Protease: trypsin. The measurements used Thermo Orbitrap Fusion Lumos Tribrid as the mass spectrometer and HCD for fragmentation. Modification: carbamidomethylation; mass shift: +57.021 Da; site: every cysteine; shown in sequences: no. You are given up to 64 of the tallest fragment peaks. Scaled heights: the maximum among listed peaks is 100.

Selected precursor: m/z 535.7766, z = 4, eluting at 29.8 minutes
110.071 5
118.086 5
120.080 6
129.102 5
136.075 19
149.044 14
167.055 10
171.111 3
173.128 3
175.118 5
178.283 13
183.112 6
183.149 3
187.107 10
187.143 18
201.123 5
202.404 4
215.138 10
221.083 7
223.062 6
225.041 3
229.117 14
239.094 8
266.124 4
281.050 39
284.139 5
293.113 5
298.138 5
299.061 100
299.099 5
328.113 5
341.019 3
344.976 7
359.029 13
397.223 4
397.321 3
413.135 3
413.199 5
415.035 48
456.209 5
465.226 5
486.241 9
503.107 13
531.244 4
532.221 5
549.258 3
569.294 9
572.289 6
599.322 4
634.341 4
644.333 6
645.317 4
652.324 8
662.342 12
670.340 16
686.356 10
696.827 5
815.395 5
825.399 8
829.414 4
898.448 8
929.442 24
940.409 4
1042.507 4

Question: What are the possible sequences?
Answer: KPDDITIDVTINESISHSR
Certainty: secure, 99%

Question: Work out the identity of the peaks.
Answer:
175.118: y1
486.241: y4
599.322: y5
686.356: y6
815.395: y7
929.442: y8
465.226: y8^2
572.289: y10^2
456.209: b4
569.294: b5
670.340: b6
898.448: b8
652.324: b6-H2O
110.071: imm H

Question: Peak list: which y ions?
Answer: y1, y4, y5, y6, y7, y8 and y10.